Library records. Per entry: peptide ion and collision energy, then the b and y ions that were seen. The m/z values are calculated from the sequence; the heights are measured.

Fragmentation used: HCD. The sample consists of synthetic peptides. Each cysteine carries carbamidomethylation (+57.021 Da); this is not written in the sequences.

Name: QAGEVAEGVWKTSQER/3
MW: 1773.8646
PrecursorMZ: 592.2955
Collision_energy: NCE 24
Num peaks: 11
200.10 8 b2
467.74 8 y7++
545.79 19 y9++
610.31 27 y10++
620.30 12 y5
645.83 100 y11++
695.36 73 y12++
759.88 4 y13++
788.39 46 y14++
823.91 12 y15++
934.47 4 y7

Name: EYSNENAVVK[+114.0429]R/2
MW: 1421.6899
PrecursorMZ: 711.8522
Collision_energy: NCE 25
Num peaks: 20
175.12 32 y1
293.11 25 b2
380.15 7 b3
417.26 49 y2
494.19 6 b4
516.33 90 y3
522.28 12 y8++
565.80 63 y9++
615.39 66 y4
623.23 20 b5
647.33 16 y10++
686.43 65 y5
800.47 100 y6
808.31 15 b7
907.38 9 b8
929.52 52 y7
1006.45 7 b9
1043.56 35 y8
1130.59 68 y9
1248.59 7 b10

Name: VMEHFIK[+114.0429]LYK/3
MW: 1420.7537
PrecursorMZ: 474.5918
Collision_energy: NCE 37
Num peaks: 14
147.11 92 y1
231.12 10 b2
310.18 100 y2
423.26 51 y3
497.22 15 b4
531.81 86 y7++
596.33 7 y8++
661.85 22 y9++
665.40 76 y4
757.37 10 b6
778.48 60 y5
925.55 91 y6
1062.61 16 y7
1191.65 5 y8

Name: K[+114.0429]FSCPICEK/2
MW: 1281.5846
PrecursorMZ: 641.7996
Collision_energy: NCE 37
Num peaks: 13
147.11 14 y1
276.16 8 y2
390.21 13 b2
436.19 97 y3
477.25 8 b3
549.27 10 y4
637.28 14 b4
646.32 100 y5
734.33 3 b5
806.35 22 y6
847.41 4 b6
893.39 63 y7
1040.45 31 y8

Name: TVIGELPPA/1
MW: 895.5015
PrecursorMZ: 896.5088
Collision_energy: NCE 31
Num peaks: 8
187.11 17 y2
201.12 6 b2
284.16 100 y3
314.21 2 b3
371.23 2 b4
397.24 2 y4
500.27 8 b5
613.36 2 b6

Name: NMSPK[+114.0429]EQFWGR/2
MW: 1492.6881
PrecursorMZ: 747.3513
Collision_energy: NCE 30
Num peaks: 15
175.12 4 y1
232.14 13 y2
246.09 33 b2
333.12 12 b3
418.22 9 y3
532.77 5 y7++
565.29 11 y4
581.29 100 y8++
624.81 36 y9++
690.33 8 y10++
693.35 15 y5
822.39 26 y6
1064.53 9 y7
1161.58 63 y8
1248.61 29 y9

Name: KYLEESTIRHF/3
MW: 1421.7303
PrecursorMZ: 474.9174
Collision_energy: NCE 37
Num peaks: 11
166.09 100 y1
303.15 27 y2
459.25 24 y3
509.75 10 y8++
534.29 10 b4
572.33 48 y4
673.38 47 y5
760.41 71 y6
889.45 66 y7
1018.50 63 y8
1131.58 16 y9

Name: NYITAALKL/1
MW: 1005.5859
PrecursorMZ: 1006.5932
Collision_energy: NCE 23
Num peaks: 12
260.20 5 y2
278.11 6 b2
373.28 8 y3
391.20 13 b3
444.32 14 y4
492.25 7 b4
515.36 9 y5
563.28 17 b5
616.40 18 y6
634.32 100 b6
747.40 75 b7
875.50 22 b8

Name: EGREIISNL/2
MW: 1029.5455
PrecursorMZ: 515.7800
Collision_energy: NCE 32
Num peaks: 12
132.10 38 y1
246.14 22 y2
293.15 5 b5++
333.18 9 y3
343.17 7 b3
349.70 5 b6++
393.21 5 b7++
472.22 24 b4
585.30 100 b5
698.38 91 b6
785.42 53 b7
899.46 60 b8

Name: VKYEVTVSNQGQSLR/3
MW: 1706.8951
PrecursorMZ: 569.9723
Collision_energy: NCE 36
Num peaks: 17
175.12 30 y1
228.17 11 b2
288.20 7 y2
375.24 29 y3
391.23 6 b3
503.29 16 y4
520.28 13 b4
560.32 100 y5
603.31 8 b11++
619.34 9 b5
688.37 36 y6
720.39 18 b6
802.42 25 y7
819.46 8 b7
889.45 40 y8
988.52 3 y9
1020.54 3 b9